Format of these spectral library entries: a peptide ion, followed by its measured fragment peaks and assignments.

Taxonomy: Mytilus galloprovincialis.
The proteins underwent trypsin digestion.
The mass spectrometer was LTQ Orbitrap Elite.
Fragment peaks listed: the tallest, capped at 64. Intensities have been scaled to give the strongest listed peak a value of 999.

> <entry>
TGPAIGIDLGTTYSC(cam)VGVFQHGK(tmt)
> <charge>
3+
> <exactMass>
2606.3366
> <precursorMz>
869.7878
mass I(rel) ion
110.071 274 immonium H
115.086 75
120.081 239 immonium F
133.043 85 immonium C(cam)
136.076 367 immonium Y
141.102 339 internal PA-CO
143.118 250 internal IG-CO
155.081 198 internal GP
159.076 122 b2
169.097 398 internal PA
171.113 180 internal IG
175.119 85
185.092 149
199.144 83
201.123 193 internal ID-CO
224.103 74
226.119 296 internal GPA
227.139 83
229.119 195 internal ID
230.170 467 tag ion
237.123 135
242.114 150
242.149 94 internal AIG
251.247 367
253.254 506
255.248 422
255.261 260
256.129 904 b3
257.255 676
259.262 525
259.274 600
261.269 697
286.139 393 internal GID
299.171 315 a4
309.156 81 b4-H2O
311.208 194
327.166 513 b4
339.202 115 internal GPAI
366.178 69
369.176 91
371.239 129
376.275 255 y1
395.229 77
399.225 125 internal IGID
412.255 105
433.297 999 y2
452.212 76
470.222 69
509.282 74
563.281 77
570.356 946 y3
614.292 91
681.388 193 y4-NH3
698.411 278 y4
810.444 72
845.481 562 y5
1001.573 631 y7
1100.638 139 y8
1260.668 198
1338.559 83
1347.701 510
1510.755 156 y11
1582.715 72
1611.806 92 y12
Reliability: confident, 99%